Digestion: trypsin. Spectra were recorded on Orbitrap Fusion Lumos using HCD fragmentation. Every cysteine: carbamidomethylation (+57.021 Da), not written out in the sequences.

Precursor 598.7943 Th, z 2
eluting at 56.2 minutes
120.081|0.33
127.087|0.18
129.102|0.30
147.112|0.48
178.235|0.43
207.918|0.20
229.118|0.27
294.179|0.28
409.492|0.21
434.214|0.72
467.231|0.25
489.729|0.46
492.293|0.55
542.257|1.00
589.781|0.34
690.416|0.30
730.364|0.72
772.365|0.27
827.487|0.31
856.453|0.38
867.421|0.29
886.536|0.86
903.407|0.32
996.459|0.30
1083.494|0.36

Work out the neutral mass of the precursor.
Mass (neutral) 1195.574 Da, computed as (m/z − 1.00728) × 2.

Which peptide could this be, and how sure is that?
ISEHFSAMFK
Confidence: 99%

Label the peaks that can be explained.
542.257 is y9^2; 434.214 is y7^2; 730.364 is y6; 147.112 is y1; 489.729 is y8-H2O^2; 1083.494 is y9; 589.781 is p-H2O^2; 120.081 is immonium F; 903.407 is b8; 996.459 is y8; 129.102 is y1-H2O; 867.421 is y7; 294.179 is y2; 772.365 is b7; 467.231 is b4

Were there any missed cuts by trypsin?
The peptide contains none.

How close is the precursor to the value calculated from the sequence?
The theoretical m/z is 598.7921, which gives an error of +3.7 ppm.

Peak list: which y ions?
y1, y2, y6, y7, y8 and y9.